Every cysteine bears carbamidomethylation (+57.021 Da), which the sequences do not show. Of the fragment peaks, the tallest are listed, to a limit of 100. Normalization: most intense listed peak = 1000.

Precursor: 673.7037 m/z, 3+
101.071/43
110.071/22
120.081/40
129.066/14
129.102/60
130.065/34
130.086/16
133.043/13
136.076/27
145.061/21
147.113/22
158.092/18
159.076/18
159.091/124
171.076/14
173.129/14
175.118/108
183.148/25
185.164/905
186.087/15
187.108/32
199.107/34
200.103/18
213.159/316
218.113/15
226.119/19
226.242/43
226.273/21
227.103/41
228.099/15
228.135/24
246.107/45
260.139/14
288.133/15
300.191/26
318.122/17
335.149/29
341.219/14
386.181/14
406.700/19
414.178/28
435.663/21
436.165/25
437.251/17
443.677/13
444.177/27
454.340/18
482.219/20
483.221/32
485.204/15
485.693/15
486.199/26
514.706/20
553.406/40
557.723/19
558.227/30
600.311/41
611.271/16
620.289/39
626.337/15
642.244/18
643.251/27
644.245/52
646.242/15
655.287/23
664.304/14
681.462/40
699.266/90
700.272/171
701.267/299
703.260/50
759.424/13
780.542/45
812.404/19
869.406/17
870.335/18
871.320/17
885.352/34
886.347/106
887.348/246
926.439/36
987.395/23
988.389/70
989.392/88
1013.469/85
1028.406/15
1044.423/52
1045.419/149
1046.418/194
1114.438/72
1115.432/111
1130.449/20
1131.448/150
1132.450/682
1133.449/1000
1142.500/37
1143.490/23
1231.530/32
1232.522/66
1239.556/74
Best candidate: KVILVQVPESGGPDYYVR
Chance of being right: 90%
Mods: none; Precursor mass error: +2.8 ppm; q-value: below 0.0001; Residues whose order the peaks leave open: K1-L4, P13-D14, Y16-V17
Explained peaks:
ion	m/z
y1	175.12
y9	1013.47
y11	1239.56
b7	780.54
immonium Q	101.07
y4	600.31
b6	681.46
b5	553.41
y11^2+	620.29
y10	1142.50
y8	926.44
immonium Y	136.08
y6^2+	406.70
y6	812.40
b4	454.34
y1-NH3	158.09
y3	437.25
y7	869.41
y11-H2O^2+	611.27

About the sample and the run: Proteolysis was carried out with trypsin. Acquisition was done on Orbitrap Exploris 480.